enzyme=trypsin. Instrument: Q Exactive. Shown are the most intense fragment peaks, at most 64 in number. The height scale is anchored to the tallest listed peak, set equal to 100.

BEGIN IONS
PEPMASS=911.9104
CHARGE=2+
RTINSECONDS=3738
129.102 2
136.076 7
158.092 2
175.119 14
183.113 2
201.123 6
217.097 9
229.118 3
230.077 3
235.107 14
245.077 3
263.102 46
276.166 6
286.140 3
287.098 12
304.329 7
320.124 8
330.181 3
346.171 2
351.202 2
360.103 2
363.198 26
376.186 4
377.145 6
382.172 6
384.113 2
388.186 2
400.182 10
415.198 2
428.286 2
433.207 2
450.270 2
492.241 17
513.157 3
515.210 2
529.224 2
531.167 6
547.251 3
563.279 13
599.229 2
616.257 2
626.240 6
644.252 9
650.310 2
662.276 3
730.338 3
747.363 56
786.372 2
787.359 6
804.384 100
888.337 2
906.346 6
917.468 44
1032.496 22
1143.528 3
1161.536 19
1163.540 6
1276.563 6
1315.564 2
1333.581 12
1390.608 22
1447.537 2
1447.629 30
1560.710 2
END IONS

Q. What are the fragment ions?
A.
mz,ion
175.119,y(1) +R
276.166,y(2) +T
363.198,y(3) +S
492.241,y(4) +E
563.279,y(5) +A
650.310,y(6) +S
747.363,y(7) +P
804.384,y(8) +G
917.468,y(9) +L
1032.496,y(10) +D
1161.536,y(11) +E
1276.563,y(12) +D
1333.581,y(13) +G
1390.608,y(14) +G
1447.629,y(15) +G
1560.710,y(16) +L
263.102,b(2) +FD
376.186,b(3) +L
433.207,b(4) +G
547.251,b(6) +GG
662.276,b(7) +D
906.346,b(9) +ED
158.092,y(1)-NH3
346.171,y(3)-NH3
730.338,y(7)-NH3
786.372,y(8)-H2O
787.359,y(8)-NH3
1143.528,y(11)-H2O
1315.564,y(13)-H2O
415.198,b(4)-H2O
888.337,b(9)-H2O
235.107,a(2)
201.123,internal DL-CO
229.118,internal DL
230.077,internal GGD
245.077,internal DE
286.140,internal DLG
287.098,internal GGGD
360.103,internal DED

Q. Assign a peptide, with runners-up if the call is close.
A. FDLGGGDEDLGPSAESTR [0.99]

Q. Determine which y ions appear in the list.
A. y1, y2, y3, y4, y5, y6, y7, y8, y9, y10, y11, y12, y13, y14, y15 and y16.

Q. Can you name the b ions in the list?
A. b2, b3, b4, b6, b7 and b9.